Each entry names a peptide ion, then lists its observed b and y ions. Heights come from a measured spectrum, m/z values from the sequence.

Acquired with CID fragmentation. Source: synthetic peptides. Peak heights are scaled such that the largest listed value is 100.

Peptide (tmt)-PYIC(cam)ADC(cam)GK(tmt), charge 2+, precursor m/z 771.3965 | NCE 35
376.2757 7 y1
433.2972 8 y2
490.2863 39 b2
593.3278 100 y3
603.3704 34 b3
708.3548 17 y4
779.3919 12 y5
834.4381 10 b5
939.4225 59 y6
949.4651 88 b6
1052.5066 25 y7
1109.4957 5 b7
1166.5172 4 b8
1215.5699 8 y8

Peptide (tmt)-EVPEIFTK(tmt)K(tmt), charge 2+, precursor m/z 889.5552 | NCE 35
359.2128 42 b1
376.2757 6 y1
458.2812 46 b2
491.3285 2 y4^2
547.8705 5 y5^2
555.3340 2 b3
660.9182 46 y7^2
684.3766 17 b4
701.9210 7 b8^2
710.4524 44 y8^2
733.5336 9 y2
797.4606 13 b5
834.5813 22 y3
944.5291 7 b6
981.6497 22 y4
1045.5768 4 b7
1094.7338 14 y5
1223.7764 3 y6
1320.8291 100 y7
1402.8346 4 b8
1419.8976 10 y8

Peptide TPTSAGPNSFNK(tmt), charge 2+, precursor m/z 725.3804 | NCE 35
300.1554 2 b3
376.2757 14 y1
387.1874 4 b4
458.2245 12 b5
468.2610 12 y6^2
490.3187 27 y2
496.7718 41 y7^2
515.2460 8 b6
532.2903 12 y8^2
575.8063 9 y9^2
612.2988 2 b7
626.3302 25 y10^2
637.3871 22 y3
674.8566 22 y11^2
813.3737 4 b9
838.4620 5 y5
935.5148 63 y6
960.4421 3 b10
992.5363 100 y7
1063.5734 23 y8
1074.4851 4 b11
1150.6053 14 y9
1251.6531 6 y10

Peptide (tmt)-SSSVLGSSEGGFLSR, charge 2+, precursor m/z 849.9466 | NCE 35
317.2022 2 b1
375.2350 3 y3
404.2343 2 b2
426.7141 2 y8^2
491.2663 11 b3
498.7409 2 y10^2
522.3035 1 y4
579.3250 1 y5
590.3347 13 b4
604.8171 2 y12^2
636.3464 22 y6
648.3331 2 y13^2
691.8492 3 y14^2
703.4188 16 b5
760.4402 11 b6
765.3890 100 y7
934.5043 3 b8
939.4531 3 y9
996.4745 18 y10
1063.5469 11 b9
1109.5586 16 y11
1120.5684 3 b10
1177.5898 4 b11
1208.6270 7 y12
1295.6591 4 y13
1324.6582 7 b12
1382.6910 6 y14
1437.7423 5 b13
1524.7743 5 b14

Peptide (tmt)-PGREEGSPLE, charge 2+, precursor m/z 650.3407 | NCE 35
261.1445 3 y2
358.1973 16 y3
384.2444 2 b2
399.7190 26 b5^2
428.2297 5 b6^2
445.2293 3 y4
458.7222 3 y8^2
471.7458 24 b7^2
520.2722 27 b8^2
540.3455 5 b3
576.8141 100 b9^2
631.2933 3 y6
669.3881 5 b4
798.4307 7 b5
855.4522 6 b6
916.4371 2 y8
942.4843 18 b7
973.4585 2 y9
1152.6211 3 b9

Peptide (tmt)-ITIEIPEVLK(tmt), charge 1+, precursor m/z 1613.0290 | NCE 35
489.3598 6 y2
557.3860 9 b3
588.4282 10 y3
686.4286 69 b4
799.5127 70 b5
814.5236 100 y5
896.5654 4 b6
927.6076 17 y6
1025.6080 14 b7
1056.6503 7 y7
1124.6764 21 b8
1169.7343 2 y8
1237.7605 16 b9
1270.7820 9 y9

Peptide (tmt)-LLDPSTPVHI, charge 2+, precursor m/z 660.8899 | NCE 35
269.1608 11 y2
343.2543 3 b1
456.3383 3 b2
465.2820 12 y4
489.7664 1 y9^2
566.3297 3 y5
571.3653 100 b3
595.3425 29 b9^2
750.4145 66 y7
755.4501 2 b5
856.4977 19 b6
978.5255 3 y9
1052.6189 29 b8

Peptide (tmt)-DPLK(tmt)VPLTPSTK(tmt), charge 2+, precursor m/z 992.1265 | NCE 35
345.1971 2 b1
376.2757 4 y1
477.3234 1 y2
661.4082 14 y4
661.9260 2 b8^2
714.9631 3 y9^2
762.4559 4 y5
820.0316 100 y11^2
912.5919 12 b4
972.5927 24 y7
1011.6603 13 b5
1071.6611 7 y8
1221.7971 2 b7
1322.8448 6 b8
1607.9773 2 b11
1639.0559 4 y11

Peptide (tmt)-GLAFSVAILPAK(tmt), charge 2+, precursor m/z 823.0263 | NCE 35
287.1917 4 b1
376.2757 22 y1
400.2757 11 b2
447.3128 3 y2
471.3128 17 b3
544.3656 100 y3
618.3813 18 b4
657.4497 46 y4
705.4133 24 b5
770.5338 21 y5
804.4817 27 b6
841.5709 28 y6
875.5188 52 b7
940.6393 12 y7
988.6029 65 b8
1027.6713 17 y8
1101.6869 60 b9
1174.7397 12 y9
1245.7769 7 y10
1269.7769 3 b11